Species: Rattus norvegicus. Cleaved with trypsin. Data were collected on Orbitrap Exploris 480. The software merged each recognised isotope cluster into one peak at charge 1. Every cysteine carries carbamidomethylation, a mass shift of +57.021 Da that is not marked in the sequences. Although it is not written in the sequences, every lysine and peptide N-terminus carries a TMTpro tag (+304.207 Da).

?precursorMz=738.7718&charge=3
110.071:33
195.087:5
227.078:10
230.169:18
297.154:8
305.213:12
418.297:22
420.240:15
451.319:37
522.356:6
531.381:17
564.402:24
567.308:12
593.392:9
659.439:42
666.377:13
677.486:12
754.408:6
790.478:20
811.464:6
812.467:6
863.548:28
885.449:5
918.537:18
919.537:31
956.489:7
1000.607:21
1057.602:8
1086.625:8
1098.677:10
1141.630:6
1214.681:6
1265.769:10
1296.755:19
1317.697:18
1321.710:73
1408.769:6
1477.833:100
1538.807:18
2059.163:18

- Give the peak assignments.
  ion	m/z
y(1)	451.319
y(2)	564.402
y(3)	677.486
y(5)	863.548
y(6)	1000.607
y(9)	1296.755
b(1)	418.297
b(2)	531.381
b(3)	659.439
b(4)	790.478
b(5)	918.537
b(7)	1086.625
b(8)	1214.681
b(10)	1408.769
int HG	195.087
int QPA	297.154
immonium H	110.071
whole tag	305.213

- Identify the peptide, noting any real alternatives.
  LLQMQPAQHGEIIK, firm, 99%

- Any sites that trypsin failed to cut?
  No.

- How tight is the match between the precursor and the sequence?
  The error is +3.8 ppm, given a calculated m/z of 738.7690.

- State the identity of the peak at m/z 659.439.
  For m/z 659.439, the assignment is b(3): the first 3 residues (LLQ), charge 1+.

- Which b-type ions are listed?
  b1, b2, b3, b4, b5, b7, b8 and b10.